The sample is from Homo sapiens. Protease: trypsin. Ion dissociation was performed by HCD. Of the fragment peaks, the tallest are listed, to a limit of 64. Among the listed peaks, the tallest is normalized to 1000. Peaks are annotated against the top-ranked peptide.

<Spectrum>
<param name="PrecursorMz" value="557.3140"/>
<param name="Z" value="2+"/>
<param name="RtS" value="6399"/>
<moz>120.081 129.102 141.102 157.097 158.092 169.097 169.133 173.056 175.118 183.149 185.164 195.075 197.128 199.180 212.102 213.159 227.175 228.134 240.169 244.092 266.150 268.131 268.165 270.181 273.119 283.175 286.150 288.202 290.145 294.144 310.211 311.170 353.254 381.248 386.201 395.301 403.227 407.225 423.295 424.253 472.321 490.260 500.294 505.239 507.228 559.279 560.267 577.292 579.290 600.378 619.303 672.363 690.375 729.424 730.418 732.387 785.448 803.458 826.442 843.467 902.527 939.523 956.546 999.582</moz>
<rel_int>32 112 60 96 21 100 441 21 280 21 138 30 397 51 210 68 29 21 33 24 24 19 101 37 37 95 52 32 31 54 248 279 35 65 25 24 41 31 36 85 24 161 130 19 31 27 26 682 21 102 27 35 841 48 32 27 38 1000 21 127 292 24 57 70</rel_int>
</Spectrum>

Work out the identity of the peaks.
175.118 (y1 +R), 290.145 (y2 +D), 403.227 (y3 +L), 490.260 (y4 +S), 577.292 (y5 +S), 690.375 (y6 +L), 803.458 (y7 +L), 902.527 (y8 +V), 999.582 (y9 +P), 500.294 (y9++), 212.102 (b2 +(carb)-AP), 311.170 (b3 +V), 424.253 (b4 +L), 158.092 (y1-NH3), 273.119 (y2-NH3), 386.201 (y3-NH3), 559.279 (y5-H2O), 560.267 (y5-NH3), 672.363 (y6-H2O), 785.448 (y7-H2O), 283.175 (a3), 169.133 (internal PV-CO), 185.164 (internal VL-CO), 197.128 (internal PV), 199.180 (internal LL-CO), 213.159 (internal VL), 227.175 (internal LL), 310.211 (internal PVL), 423.295 (internal PVLL)

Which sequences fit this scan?
(carb)-APVLLSSLDR (very high, 99%)